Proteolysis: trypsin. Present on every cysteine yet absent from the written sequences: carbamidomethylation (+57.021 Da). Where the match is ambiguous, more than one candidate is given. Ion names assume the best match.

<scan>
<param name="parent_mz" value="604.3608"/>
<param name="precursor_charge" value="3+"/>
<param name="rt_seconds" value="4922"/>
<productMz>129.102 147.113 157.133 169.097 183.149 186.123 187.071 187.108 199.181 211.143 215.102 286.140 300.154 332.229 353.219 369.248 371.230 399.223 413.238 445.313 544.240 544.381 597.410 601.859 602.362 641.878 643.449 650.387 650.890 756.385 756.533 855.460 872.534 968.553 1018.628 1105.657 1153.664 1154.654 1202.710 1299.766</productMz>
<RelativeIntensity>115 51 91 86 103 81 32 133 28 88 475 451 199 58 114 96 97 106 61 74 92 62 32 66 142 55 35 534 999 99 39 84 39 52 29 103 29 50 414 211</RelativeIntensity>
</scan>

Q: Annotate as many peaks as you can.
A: y1 +K at 147.113; y3 +GK at 332.229; y4 +L at 445.313; y5 +V at 544.381; y6 +V at 643.449; y7 +L at 756.533; y9 +FD at 1018.628; y10 +S at 1105.657; y11 +P at 1202.710; y11++ at 601.859; y12 +P at 1299.766; y12++ at 650.387; b2 +VD at 215.102; b3 +A at 286.140; b4 +I at 399.223; y1-H2O at 129.102; y12-NH3++ at 641.878; a2 at 187.108; a4 at 371.230; int(LP-CO) at 183.149; int(GK) at 186.123; int(DA) at 187.071; int(LP) at 211.143; int(DAI) at 300.154; int(VVLG) at 369.248; int(DAIL) at 413.238; int(PPSFD) at 544.240

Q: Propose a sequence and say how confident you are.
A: VDAILPPSFDLVVLGKK
Confidence: 0.99

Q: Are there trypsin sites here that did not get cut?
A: missed=1; after K16.

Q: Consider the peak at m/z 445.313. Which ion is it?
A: m/z 445.313 corresponds to y4, i.e. the last 4 residues (LGKK), charge 1+.